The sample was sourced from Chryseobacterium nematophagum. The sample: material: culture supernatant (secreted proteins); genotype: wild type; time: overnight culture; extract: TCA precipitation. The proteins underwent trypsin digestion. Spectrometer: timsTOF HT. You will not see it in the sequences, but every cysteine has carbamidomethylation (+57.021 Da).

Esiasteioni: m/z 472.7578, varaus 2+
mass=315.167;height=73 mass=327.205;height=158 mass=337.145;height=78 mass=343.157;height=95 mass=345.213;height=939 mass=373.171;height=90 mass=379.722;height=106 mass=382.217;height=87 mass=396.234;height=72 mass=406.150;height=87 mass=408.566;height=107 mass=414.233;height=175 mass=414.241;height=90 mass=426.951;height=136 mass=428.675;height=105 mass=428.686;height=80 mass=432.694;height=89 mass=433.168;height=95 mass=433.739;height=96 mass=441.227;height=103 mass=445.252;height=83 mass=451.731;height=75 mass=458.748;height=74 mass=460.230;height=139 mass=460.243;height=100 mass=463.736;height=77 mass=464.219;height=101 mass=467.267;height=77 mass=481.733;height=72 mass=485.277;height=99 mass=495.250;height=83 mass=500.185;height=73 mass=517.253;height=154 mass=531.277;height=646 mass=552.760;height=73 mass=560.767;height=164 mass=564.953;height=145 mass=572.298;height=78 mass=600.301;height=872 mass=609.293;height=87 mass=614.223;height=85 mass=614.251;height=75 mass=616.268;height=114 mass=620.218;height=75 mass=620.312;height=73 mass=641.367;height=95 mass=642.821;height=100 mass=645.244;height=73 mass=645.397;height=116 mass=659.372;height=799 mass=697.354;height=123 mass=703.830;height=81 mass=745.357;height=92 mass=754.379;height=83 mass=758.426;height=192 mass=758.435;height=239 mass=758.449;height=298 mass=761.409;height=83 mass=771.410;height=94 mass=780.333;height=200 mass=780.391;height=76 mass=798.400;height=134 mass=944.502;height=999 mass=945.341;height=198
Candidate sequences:
1. GEVKADPTK: confident, 99%
Modifications: none
Formula: C40H69N11O15
Error: +3.8 ppm
Backbone bonds with an ion: 7 of 8
Measured neutral mass: 943.501 Da
Residues whose order the peaks leave open: G1-E2
Explained peaks: y3 +PTK = 345.213, y4 +D = 460.243, y5 +A = 531.277, y6 +K = 659.372, y7 +V = 758.435, y7 2+ = 379.722, b4 = 414.233, b5 +A = 485.277, b6 +D = 600.301, b7 +P = 697.354, b8 +T = 798.400, y3-H2O = 327.205, y6-H2O = 641.367, b5-H2O = 467.267, b8-H2O = 780.391, precursor = 944.502, int KAD = 315.167